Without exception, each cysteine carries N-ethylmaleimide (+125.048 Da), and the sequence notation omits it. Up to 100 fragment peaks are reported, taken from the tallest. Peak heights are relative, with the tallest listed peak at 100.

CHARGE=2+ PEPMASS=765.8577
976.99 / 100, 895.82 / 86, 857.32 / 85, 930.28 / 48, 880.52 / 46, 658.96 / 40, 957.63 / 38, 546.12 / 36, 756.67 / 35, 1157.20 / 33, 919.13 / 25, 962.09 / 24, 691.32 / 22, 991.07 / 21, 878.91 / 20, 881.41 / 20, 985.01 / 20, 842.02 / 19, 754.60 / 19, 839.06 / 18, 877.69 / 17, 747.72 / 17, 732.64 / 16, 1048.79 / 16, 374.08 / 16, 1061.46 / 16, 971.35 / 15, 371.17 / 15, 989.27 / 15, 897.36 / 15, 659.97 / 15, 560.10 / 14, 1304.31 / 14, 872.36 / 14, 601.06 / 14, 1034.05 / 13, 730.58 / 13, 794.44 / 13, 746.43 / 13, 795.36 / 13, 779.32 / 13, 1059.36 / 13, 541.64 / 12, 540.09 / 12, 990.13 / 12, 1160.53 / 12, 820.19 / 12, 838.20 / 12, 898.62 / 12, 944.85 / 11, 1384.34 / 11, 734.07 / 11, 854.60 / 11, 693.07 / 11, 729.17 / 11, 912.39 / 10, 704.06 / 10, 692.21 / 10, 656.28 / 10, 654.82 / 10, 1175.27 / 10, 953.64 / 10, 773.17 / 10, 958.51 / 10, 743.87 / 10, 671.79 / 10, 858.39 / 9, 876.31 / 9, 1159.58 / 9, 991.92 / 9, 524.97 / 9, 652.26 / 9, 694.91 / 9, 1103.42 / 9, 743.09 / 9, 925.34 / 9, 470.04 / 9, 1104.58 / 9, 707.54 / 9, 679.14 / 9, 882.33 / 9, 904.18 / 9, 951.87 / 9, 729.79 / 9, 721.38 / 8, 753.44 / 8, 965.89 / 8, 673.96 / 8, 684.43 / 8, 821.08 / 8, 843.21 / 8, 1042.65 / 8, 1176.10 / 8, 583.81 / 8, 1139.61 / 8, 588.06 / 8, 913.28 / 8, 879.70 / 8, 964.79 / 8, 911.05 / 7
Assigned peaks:
374.08,y(3)+
470.04,b(4)+
546.12,y(5)+
583.81,b(5)-NH3+
588.06,y(11)++
601.06,b(5)+
658.96,y(6)+
659.97,y(6)+ isotope
756.67,p-H2O++
773.17,b(7)+
930.28,y(9)+
1061.46,y(10)+
1157.20,b(11)+
1175.27,y(11)+
1176.10,y(11)+ isotope
1304.31,y(12)+
1384.34,b(13)+
Top candidate: PEENMGDVIGDLNK [firm, 99%]
PTMs: none
Intensity explained: 20%
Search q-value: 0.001
Observed mass: 1529.701 Da
Cleavage: one end was not made by the enzyme
Stretches of unproven order: P1-E2, G6-D7, G10-D11, L12-N13

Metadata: Proteolysis was carried out with trypsin. The peptide ions were fragmented by CID; the mass spectrometer was Orbitrap Fusion Lumos. The fragment scans are low resolution (about ±0.5 m/z).